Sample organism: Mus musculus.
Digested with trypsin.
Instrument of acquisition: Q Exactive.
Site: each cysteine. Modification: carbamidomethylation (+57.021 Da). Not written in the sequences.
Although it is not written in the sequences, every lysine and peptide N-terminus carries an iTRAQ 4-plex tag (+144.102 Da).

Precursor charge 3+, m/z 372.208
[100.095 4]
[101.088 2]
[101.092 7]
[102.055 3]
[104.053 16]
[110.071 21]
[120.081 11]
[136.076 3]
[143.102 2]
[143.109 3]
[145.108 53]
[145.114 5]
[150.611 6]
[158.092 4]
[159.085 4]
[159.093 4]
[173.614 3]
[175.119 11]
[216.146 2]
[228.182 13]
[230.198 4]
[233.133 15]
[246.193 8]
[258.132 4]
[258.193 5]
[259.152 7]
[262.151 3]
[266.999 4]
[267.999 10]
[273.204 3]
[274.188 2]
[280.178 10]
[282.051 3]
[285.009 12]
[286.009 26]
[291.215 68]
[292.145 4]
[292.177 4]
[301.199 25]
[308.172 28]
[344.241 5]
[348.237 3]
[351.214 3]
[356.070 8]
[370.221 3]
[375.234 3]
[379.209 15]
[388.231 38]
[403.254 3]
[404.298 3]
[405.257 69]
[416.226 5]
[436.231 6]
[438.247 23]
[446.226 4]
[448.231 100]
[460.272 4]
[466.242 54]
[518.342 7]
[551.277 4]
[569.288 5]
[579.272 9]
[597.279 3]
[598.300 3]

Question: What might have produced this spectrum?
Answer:
- YASMINK	confident, 98%

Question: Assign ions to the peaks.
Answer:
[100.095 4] ?
[101.088 2] ?
[101.092 7] ?
[102.055 3] ?
[104.053 16] immonium M
[110.071 21] ?
[120.081 11] ?
[136.076 3] immonium Y
[143.102 2] ?
[143.109 3] ?
[145.108 53] whole tag
[145.114 5] ?
[150.611 6] ?
[158.092 4] ?
[159.085 4] ?
[159.093 4] ?
[173.614 3] ?
[175.119 11] ?
[216.146 2] ?
[228.182 13] ?
[230.198 4] ?
[233.133 15] ?
[246.193 8] ?
[258.132 4] ?
[258.193 5] ?
[259.152 7] ?
[262.151 3] ?
[266.999 4] ?
[267.999 10] ?
[273.204 3] y1-H2O+
[274.188 2] y1-NH3+
[280.178 10] a1+
[282.051 3] ?
[285.009 12] ?
[286.009 26] ?
[291.215 68] y1+
[292.145 4] ?
[292.177 4] ?
[301.199 25] ?
[308.172 28] b1+
[344.241 5] ?
[348.237 3] ?
[351.214 3] a2+
[356.070 8] ?
[370.221 3] ?
[375.234 3] ?
[379.209 15] b2+
[388.231 38] y2-NH3+
[403.254 3] ?
[404.298 3] ?
[405.257 69] y2+
[416.226 5] ?
[436.231 6] ?
[438.247 23] a3+
[446.226 4] ?
[448.231 100] b3-H2O+
[460.272 4] ?
[466.242 54] b3+
[518.342 7] y3+
[551.277 4] ?
[569.288 5] a4+
[579.272 9] b4-H2O+
[597.279 3] b4+
[598.300 3] ?